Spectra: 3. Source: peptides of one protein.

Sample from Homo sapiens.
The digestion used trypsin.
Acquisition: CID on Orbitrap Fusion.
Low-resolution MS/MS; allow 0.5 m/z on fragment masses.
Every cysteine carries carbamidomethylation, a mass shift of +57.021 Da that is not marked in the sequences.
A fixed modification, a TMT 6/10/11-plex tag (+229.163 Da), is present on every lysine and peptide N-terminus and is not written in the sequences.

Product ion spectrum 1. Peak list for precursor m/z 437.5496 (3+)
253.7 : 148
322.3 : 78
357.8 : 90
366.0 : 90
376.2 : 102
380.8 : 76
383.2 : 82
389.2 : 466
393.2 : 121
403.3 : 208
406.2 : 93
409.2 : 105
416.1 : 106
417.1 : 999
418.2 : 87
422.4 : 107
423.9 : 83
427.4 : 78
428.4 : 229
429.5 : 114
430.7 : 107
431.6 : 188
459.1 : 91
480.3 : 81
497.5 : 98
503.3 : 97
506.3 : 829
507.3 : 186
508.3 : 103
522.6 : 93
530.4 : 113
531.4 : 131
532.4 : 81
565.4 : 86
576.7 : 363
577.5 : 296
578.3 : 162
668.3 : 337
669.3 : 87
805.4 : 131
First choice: MFCHPSFR [0.95]
What each peak is:
y3: 409.2
y4: 506.3
y4^2+: 253.7
b3: 668.3
b4: 805.4
b4^2+: 403.3
a2: 480.3
prec-18^3+: 431.6
y4 M+1: 507.3
b3 M+1: 669.3

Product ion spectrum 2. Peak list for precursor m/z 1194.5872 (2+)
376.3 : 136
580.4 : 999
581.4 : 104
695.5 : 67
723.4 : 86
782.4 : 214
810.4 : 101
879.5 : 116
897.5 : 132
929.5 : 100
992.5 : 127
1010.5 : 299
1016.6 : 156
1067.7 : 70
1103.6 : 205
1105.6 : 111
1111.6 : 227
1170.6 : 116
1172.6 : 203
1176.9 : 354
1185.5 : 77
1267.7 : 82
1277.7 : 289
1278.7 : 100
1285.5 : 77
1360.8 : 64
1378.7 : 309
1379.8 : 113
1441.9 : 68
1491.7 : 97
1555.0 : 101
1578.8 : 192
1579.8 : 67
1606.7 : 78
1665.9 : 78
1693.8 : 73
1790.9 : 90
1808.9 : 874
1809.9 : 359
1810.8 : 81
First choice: MSSSTSSLTSSSSFSDGFK [0.99]
What each peak is:
y1: 376.3
y3: 580.4
y4: 695.5
y5: 782.4
y6: 929.5
y7: 1016.6
y8: 1103.6
y10: 1277.7
y11: 1378.7
y12: 1491.7
y13: 1578.8
b5: 723.4
b6: 810.4
b7: 897.5
b8: 1010.5
b9: 1111.6
b11: 1285.5
b14: 1606.7
b15: 1693.8
b16: 1808.9
y9-18: 1172.6
y11-18: 1360.8
b7-18: 879.5
b8-18: 992.5
b11-18: 1267.7
b13-18: 1441.9
b16-18: 1790.9
a10: 1170.6
prec-18^2+: 1185.5
y3 M+1: 581.4
y10 M+1: 1278.7
y11 M+1: 1379.8
y13 M+1: 1579.8
b16 M+1: 1809.9

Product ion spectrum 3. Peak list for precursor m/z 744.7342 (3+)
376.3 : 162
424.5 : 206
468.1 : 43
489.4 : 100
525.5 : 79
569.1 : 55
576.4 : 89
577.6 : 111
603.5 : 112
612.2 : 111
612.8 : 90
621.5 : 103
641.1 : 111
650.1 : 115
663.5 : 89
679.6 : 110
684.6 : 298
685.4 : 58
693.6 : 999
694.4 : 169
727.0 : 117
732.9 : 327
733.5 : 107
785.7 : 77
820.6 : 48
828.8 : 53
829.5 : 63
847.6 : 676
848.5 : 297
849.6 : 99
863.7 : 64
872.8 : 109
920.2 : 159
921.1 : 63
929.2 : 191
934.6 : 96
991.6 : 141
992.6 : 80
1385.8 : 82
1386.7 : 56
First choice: HPASLTSSGSSGSPSSSIK [0.99]
What each peak is:
y1: 376.3
y2: 489.4
y3: 576.4
y4: 663.5
y6: 847.6
y6^2+: 424.5
y7: 934.6
y7^2+: 468.1
y8: 991.6
b10^2+: 577.6
b11^2+: 621.5
b12^2+: 650.1
b13: 1385.8
b13^2+: 693.6
b15^2+: 785.7
b16^2+: 828.8
b17^2+: 872.8
b18^2+: 929.2
b9-18^2+: 525.5
b12-18^2+: 641.1
b13-18^2+: 684.6
b14-18^2+: 732.9
b17-18^2+: 863.7
b18-18^2+: 920.2
y11^2+ or b11-18^2+: 612.2
y6 M+1: 848.5
b13 M+1: 1386.7

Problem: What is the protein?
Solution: Protein TANC1 (TANC1, Q9C0D5).